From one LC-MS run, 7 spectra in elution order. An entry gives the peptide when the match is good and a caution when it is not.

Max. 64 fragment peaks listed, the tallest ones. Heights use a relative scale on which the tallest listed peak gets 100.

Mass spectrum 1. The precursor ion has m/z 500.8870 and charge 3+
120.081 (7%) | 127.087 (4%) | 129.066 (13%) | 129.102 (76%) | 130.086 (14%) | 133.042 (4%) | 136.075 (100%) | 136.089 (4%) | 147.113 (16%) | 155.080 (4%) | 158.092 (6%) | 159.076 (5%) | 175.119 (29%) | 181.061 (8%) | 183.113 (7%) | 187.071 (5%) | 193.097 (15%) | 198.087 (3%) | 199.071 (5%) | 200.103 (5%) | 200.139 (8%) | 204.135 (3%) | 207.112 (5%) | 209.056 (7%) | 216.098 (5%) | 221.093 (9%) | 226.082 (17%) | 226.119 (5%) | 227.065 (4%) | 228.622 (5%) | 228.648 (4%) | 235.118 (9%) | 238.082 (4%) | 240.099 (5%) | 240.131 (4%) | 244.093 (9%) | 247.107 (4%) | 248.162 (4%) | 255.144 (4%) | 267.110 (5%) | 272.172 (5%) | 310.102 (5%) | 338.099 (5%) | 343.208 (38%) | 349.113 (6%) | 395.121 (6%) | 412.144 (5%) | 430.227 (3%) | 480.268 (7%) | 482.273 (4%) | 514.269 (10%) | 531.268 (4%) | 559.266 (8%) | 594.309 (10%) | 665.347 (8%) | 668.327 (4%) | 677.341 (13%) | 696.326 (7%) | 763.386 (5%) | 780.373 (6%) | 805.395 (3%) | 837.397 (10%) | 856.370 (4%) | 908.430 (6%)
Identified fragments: 175.119 y1 +R; 343.208 y3 +PA; 480.268 y4 +H; 594.309 y5 +N; 665.347 y6 +A; 780.373 y7 +N[Deamidated]; 837.397 y8 +G; 908.430 y9 +A; 244.093 b2 +EN; 158.092 y1-NH3; 226.082 b2-H2O; 227.065 b2-NH3; 412.144 b4-H2O; 216.098 a2; 129.066 internal AG; 159.076 internal EG-CO; 187.071 internal EG; 193.097 internal GY-CO; 221.093 internal GY; 235.118 internal HP; 136.075 Imm-Y
Call: ENEGYAGN[Deamidated]ANHPAR
Probability correct: 98%
Modified residues: deamidation on N8 | Neutral mass: 1499.639 Da

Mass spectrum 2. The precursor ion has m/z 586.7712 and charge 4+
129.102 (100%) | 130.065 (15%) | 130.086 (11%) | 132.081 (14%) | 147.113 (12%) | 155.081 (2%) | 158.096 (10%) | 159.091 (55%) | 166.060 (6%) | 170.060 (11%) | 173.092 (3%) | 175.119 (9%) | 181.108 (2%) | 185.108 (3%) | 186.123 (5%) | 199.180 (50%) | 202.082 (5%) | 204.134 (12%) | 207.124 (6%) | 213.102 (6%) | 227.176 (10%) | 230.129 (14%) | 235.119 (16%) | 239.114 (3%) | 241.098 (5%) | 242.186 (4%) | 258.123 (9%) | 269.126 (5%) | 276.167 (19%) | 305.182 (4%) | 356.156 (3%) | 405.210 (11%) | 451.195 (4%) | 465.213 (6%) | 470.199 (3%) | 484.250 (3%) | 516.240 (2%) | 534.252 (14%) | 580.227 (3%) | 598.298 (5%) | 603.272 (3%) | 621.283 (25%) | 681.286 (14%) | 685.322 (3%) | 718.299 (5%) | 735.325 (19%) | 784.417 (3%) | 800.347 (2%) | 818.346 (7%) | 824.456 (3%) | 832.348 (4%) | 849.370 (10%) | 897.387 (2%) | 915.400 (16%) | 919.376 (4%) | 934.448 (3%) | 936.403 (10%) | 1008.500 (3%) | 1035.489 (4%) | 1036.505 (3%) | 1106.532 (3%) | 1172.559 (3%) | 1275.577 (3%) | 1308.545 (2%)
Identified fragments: 147.113 y1 +K; 204.134 y2 +G; 465.213 y4 +C[Propionamide]S; 681.286 y6 +TD; 818.346 y7 +H; 915.400 y8 +P; 258.123 b2 +WA; 129.102 y1-H2O; 130.086 y1-NH3; 186.123 y2-H2O; 897.387 y8-H2O; 1275.577 b12-NH3; 230.129 a2; 451.195 internal PHTD; 159.091 Imm-W
Call: WATHGRPSDVNAHPHTDC[Propionamide]SGK
Probability correct: 40%
Neutral mass: 2343.056 Da

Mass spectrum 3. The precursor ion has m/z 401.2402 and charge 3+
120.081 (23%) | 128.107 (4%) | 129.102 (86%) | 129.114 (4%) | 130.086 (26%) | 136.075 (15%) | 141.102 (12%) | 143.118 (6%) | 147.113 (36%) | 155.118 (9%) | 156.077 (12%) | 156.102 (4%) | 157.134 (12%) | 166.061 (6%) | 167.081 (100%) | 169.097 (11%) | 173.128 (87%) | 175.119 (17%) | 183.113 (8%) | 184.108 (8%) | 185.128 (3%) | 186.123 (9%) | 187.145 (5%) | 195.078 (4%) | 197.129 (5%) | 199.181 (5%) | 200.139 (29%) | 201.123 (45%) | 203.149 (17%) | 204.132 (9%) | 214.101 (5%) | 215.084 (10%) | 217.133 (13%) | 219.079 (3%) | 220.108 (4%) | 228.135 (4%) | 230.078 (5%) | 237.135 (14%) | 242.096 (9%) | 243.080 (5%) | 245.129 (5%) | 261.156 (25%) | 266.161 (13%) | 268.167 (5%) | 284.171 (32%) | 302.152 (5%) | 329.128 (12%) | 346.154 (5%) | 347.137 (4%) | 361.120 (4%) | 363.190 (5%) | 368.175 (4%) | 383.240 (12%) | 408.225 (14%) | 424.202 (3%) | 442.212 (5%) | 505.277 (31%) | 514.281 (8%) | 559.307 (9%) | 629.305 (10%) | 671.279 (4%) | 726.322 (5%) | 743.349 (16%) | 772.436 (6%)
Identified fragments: 147.113 y1 +K; 204.132 y2 +G; 261.156 y3 +G; 408.225 y4 +F; 505.277 y5 +P; 772.436 y8 +PAV; 228.135 b2 +NI; 129.102 y1-H2O; 130.086 y1-NH3; 186.123 y2-H2O; 200.139 a2; 268.167 internal PAV; 302.152 internal PFG; 120.081 Imm-F
Call: NIAKPAVPFGGK selected as M+3
Probability correct: 99%
Modified residues: none | Neutral mass: 1200.699 Da (M+3 peak)

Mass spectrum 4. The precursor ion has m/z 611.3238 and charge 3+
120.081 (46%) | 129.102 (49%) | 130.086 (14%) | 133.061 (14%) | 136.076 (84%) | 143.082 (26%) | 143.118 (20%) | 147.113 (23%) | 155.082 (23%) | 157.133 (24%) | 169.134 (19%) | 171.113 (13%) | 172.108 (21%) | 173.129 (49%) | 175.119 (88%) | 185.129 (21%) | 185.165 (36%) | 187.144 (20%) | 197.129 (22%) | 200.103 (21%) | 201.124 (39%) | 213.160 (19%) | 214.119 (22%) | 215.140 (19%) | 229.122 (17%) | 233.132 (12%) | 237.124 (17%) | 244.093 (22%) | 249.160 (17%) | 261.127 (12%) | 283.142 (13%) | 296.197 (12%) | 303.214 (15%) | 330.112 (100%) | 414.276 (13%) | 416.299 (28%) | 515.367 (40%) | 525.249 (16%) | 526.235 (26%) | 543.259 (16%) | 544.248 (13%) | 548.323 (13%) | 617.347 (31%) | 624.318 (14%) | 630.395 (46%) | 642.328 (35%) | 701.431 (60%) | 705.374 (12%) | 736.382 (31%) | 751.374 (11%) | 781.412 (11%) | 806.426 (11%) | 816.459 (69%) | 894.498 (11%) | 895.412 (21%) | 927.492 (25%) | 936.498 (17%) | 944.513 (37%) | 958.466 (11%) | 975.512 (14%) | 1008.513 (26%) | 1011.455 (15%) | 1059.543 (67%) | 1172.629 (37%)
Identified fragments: 175.119 y1 +R; 303.214 y2 +K; 416.299 y3 +L; 515.367 y4 +V; 630.395 y5 +D; 701.431 y6 +A; 816.459 y7 +D; 944.513 y8 +Q; 1059.543 y9 +D; 1172.629 y10 +L; 200.103 b2 +QA; 927.492 y8-NH3; 283.142 b3-CH4SO; 330.112 b3-NH3; 543.259 b5-H2O; 544.248 b5-NH3; 642.328 b6-H2O; 172.108 a2; 173.129 internal TV-CO; 185.165 internal VL-CO; 187.144 internal LT-CO; 197.129 internal LT-H2O; 201.124 internal TV; 213.160 internal VL; 215.140 internal LT; 233.132 internal M[Oxidation]L-CO; 244.093 internal DQ; 261.127 internal M[Oxidation]L
Call: QAM[Oxidation]LTVLDQDADVLKR
Probability correct: 75%
Neutral mass: 1830.950 Da

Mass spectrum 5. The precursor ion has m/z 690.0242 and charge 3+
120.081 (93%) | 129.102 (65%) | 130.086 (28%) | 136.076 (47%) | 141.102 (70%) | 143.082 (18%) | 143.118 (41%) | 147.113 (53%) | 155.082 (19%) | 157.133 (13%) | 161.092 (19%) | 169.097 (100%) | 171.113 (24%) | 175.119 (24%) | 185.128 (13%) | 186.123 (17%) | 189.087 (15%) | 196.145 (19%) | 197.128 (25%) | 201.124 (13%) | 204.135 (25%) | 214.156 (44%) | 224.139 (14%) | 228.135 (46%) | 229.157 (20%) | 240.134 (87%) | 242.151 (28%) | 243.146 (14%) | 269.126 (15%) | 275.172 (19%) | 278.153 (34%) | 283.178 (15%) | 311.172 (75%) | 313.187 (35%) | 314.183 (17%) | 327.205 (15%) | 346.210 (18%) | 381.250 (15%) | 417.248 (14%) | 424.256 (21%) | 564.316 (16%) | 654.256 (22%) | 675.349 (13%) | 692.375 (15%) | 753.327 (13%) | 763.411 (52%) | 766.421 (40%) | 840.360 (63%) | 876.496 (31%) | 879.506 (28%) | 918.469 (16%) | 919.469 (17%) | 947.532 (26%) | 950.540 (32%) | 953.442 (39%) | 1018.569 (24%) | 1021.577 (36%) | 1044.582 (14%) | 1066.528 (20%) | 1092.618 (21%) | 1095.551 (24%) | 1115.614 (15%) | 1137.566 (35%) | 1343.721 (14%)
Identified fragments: 147.113 y1 +K; 278.153 y2 +M; 654.256 y5 +C[Carbamidomethyl]TD; 753.327 y6 +V; 840.360 y7 +S; 953.442 y8 +I; 1066.528 y9 +L; 1137.566 y10 +A; 129.102 y1-H2O; 130.086 y1-NH3
Call: GTLSAEKQ[Deamidated]LALISVC[Carbamidomethyl]TDMK selected as M+2
Probability correct: 80%
Also possible: GTLSAEKQLALISVC[Carbamidomethyl]TDMK selected as M+3 5%
The extra dalton could be deamidation or an isotope peak.
Neutral mass: 2067.051 Da (M+2 peak)

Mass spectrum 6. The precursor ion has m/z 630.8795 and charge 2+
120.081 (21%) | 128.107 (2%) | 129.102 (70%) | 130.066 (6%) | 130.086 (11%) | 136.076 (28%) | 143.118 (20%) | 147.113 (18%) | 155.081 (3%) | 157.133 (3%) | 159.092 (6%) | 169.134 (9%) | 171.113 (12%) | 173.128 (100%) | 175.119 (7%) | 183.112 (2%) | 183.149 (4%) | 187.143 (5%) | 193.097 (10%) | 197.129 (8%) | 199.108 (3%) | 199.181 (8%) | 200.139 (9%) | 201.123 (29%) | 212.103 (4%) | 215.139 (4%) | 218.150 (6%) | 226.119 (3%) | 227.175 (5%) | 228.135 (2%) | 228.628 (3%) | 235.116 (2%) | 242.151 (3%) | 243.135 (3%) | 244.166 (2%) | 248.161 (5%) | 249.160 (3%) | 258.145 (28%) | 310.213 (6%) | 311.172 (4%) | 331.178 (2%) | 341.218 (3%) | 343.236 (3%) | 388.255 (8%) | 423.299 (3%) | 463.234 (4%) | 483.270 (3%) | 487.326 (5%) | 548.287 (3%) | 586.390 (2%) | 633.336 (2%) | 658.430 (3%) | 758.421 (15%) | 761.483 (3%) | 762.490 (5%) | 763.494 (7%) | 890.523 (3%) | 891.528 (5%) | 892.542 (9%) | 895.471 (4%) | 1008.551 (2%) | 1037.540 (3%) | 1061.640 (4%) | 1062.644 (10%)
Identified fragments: 147.113 y1 +K; 218.150 y2 +A; 388.255 y4 +GL; 487.326 y5 +V; 586.390 y6 +V; 201.123 b2 +SL; 258.145 b3 +G; 129.102 y1-H2O; 130.086 y1-NH3; 200.139 y2-H2O; 183.112 b2-H2O; 173.128 a2; 242.151 internal GLA; 341.218 internal VGLA
Call: SLGLETAVVGLAK selected as M+3
Probability correct: 99%
Modified residues: none | Neutral mass: 1259.744 Da (M+3 peak)

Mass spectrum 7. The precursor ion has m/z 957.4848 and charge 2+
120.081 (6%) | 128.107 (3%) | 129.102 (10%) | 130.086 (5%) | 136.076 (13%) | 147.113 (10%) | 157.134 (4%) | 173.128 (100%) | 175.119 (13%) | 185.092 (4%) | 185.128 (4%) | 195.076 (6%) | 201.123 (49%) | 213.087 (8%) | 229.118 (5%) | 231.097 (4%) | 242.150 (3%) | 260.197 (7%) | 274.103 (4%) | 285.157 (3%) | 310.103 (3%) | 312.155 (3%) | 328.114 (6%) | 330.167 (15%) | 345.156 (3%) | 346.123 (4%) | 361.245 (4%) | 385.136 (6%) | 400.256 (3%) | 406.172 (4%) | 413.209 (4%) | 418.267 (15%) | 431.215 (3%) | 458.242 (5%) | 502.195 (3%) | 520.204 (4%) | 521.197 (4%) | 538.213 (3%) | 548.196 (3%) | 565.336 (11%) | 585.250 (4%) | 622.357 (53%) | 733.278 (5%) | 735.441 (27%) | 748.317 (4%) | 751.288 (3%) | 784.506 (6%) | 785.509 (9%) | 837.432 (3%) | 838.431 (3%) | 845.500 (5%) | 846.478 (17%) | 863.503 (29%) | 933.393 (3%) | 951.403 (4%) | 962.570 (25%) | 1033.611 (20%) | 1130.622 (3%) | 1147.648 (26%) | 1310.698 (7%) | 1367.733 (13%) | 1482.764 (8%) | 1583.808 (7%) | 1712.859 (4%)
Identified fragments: 147.113 y1 +K; 260.197 y2 +I; 361.245 y3 +T; 418.267 y4 +G; 565.336 y5 +F; 622.357 y6 +G; 735.441 y7 +I; 863.503 y8 +Q; 962.570 y9 +V; 1033.611 y10 +A; 1147.648 y11 +N; 1367.733 y13 +GY; 1482.764 y14 +D; 1583.808 y15 +T; 1712.859 y16 +E; 201.123 b2 +TV; 330.167 b3 +E; 431.215 b4 +T; 951.403 b9; 129.102 y1-H2O; 130.086 y1-NH3; 400.256 y4-H2O; 846.478 y8-NH3; 1130.622 y11-NH3; 312.155 b3-H2O; 585.250 b6-H2O; 748.317 b7-H2O; 933.393 b9-H2O; 173.128 a2; 213.087 internal ET-H2O; 229.118 internal VE; 231.097 internal ET; 242.150 internal QI; 274.103 internal TDG; 285.157 internal NAV; 328.114 internal ETD-H2O; 346.123 internal ETD; 406.172 internal GYNA; 120.081 Imm-F; 136.076 Imm-Y
Call: TVETDGYNAVQIGFGTIK selected as M+1
Probability correct: 99%
Modified residues: none | Neutral mass: 1912.955 Da (M+1 peak)

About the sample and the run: The sample was digested using trypsin. Data were collected with HCD fragmentation on Q Exactive HF.